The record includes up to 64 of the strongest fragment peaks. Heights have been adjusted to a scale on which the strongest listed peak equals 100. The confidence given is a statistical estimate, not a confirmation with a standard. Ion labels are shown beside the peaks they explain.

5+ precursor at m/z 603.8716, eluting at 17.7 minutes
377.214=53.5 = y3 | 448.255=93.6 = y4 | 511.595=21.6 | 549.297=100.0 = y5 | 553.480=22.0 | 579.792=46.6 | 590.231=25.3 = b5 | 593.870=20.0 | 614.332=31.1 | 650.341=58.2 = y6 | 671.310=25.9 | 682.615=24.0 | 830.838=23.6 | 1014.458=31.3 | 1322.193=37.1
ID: HTFGM[+15.9949]ATEEEDKEHYPGSTTTTTATTR
Reliability: 60%

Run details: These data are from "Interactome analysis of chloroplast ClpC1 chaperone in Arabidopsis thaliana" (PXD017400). The sample originates from Arabidopsis thaliana. Experimental condition: material: rosette leaf, StrepTactin affinity eluate. The protease used was trypsin. Instrument of acquisition: Q Exactive.